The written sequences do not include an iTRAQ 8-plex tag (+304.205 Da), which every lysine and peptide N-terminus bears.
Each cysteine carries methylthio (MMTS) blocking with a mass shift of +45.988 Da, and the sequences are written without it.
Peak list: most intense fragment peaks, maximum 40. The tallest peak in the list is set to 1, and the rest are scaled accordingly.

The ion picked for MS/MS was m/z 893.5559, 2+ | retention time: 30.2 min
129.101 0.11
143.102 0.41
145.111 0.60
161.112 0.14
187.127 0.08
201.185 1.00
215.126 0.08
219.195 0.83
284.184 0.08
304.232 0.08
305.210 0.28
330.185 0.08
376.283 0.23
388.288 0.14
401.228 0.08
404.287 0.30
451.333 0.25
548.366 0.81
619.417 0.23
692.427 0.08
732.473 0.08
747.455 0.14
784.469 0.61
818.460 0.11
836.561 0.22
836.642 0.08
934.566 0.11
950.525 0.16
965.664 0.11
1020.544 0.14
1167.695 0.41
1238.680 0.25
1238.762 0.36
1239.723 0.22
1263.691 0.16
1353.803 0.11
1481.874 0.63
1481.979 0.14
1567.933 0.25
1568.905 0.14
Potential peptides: {"VKEAMAPK": "95%"}
Modifications: only the fixed ones | Molecular formula: C59[13C]21H140N19[15N]3O20S | Intensity explained: 24% | Bonds covered: 4 of 7 | Protein: Beta-casein (CSN2, P02666) | Taxon: Bos taurus | Stretches of unproven order: E3-M5, P7-K8
Marked peaks: 548.366: y2, 619.417: y3, 950.525: y6, 404.287: b1, 1167.695: b5, 1238.762: b6, 376.283: a1

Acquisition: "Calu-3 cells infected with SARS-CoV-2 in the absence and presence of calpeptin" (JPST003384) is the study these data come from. The sample is from Homo sapiens. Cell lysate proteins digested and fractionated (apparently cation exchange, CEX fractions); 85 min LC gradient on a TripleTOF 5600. Experimental condition: strain: Calu-3; material: cells. Peptides were produced with trypsin as the protease. The instrument was TripleTOF 5600.